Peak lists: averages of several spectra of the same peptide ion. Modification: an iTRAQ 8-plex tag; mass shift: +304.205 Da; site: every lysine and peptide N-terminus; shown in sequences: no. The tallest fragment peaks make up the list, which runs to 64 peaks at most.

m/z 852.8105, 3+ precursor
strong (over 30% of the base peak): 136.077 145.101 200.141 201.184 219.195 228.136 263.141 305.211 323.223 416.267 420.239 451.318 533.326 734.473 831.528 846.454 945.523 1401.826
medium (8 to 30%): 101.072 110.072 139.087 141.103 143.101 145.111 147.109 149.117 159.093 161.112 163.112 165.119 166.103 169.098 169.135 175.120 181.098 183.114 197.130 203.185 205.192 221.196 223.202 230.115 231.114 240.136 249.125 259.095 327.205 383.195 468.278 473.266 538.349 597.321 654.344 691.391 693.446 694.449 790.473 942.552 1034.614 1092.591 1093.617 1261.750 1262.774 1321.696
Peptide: DLPSEVFTQIYQPPVSK
ID confidence: 0.99
PTMs: only the fixed ones | Chemical formula: C104[13C]14H186N26[15N]2O34 | Monoisotopic mass: 2555.4097 Da | Backbone bonds with an ion: 10 of 16 | Stretches of unproven order: P3-E5, T8-Q9, I10-Q12, P14-V15
Annotated peaks:
y1	451.32
y2	538.35
y4	734.47
y5	831.53
y5^2+	416.27
b1	420.24
b2	533.33
b5	846.45
b6	945.52
b7	1092.59
b9	1321.70
y6-NH3	942.55
immonium Q	101.07
immonium Y	136.08
tag ion	305.21

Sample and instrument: The sample comes from Escherichia coli. Peptide fragmentation: HCD.